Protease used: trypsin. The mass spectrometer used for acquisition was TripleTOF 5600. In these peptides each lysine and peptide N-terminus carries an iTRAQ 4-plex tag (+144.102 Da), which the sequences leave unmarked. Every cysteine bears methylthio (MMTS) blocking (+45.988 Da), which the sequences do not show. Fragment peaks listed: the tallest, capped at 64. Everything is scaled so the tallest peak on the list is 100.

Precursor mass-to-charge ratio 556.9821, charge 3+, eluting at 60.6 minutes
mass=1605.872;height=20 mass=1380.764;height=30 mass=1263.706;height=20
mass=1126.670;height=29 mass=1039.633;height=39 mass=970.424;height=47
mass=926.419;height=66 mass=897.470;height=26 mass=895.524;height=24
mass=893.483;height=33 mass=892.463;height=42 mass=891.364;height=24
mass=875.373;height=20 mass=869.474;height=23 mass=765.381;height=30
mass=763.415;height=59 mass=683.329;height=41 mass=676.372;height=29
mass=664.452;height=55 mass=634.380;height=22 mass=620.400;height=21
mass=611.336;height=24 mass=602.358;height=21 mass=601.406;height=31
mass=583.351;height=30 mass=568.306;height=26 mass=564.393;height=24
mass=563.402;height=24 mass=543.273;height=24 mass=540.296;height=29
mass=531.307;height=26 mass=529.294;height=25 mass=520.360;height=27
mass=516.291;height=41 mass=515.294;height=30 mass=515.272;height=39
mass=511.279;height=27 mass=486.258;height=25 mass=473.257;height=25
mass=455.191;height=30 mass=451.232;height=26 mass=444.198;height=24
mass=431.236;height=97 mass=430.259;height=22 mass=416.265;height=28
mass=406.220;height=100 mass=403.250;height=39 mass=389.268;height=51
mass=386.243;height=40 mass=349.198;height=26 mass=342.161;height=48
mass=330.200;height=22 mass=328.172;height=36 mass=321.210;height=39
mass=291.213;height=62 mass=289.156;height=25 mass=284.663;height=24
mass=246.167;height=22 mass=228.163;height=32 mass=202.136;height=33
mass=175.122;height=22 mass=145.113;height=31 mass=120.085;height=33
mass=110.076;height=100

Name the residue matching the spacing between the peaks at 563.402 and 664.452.
The observed gap, 101.050, agrees with the residue mass of threonine (T), 101.048.

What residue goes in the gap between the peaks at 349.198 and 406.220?
That is a gap of 57.022, so it matches glycine (G) (residue mass 57.021).

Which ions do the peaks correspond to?
291.213	y_1
321.210	a_2
349.198	b_2
389.268	y_4 2+
406.220	b_3
543.273	b_4
563.402	y_2
602.358	internal DITK
664.452	y_3
1039.633	y_6
1126.670	y_7
1263.706	y_8

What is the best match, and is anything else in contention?
GFGHSFDITKK, 0.99

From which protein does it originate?
Rusticyanin (rus, P23742), residues 82 to 92 (not unique: other genes encoding it, 3).